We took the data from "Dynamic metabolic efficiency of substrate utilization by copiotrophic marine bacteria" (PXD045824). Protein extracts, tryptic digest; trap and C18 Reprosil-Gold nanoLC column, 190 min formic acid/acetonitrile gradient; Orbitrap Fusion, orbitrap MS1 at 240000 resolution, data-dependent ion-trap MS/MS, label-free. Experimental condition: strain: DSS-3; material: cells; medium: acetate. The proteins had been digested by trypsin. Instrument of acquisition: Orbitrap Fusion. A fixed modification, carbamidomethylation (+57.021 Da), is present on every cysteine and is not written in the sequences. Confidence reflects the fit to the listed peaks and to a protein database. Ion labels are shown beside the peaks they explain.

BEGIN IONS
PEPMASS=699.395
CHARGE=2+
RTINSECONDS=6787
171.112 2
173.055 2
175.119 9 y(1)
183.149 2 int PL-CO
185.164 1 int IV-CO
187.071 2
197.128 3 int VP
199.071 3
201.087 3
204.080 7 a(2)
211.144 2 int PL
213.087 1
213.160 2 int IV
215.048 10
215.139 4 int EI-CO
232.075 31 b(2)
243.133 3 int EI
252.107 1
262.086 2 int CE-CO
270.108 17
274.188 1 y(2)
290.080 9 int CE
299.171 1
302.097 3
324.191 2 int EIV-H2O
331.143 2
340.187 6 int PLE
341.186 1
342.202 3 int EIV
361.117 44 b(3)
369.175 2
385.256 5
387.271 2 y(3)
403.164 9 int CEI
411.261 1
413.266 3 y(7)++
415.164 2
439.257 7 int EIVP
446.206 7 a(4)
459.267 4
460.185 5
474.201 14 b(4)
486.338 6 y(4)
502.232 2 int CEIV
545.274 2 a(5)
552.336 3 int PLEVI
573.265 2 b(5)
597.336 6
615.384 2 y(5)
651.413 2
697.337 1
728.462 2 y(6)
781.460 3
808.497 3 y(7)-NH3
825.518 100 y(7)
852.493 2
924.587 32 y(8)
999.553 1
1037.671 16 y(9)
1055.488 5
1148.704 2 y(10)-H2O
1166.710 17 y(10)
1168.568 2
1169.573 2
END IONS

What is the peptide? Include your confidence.
ACEIVPLEVIVR
Confidence: confident

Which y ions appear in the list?
y1, y2, y3, y4, y5, y6, y7, y8, y9 and y10.

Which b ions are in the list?
b2, b3, b4 and b5.

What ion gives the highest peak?
m/z 825.518 is identified as y(7), representing the last 7 residues (PLEVIVR), charge 1+.

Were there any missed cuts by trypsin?
Zero missed sites.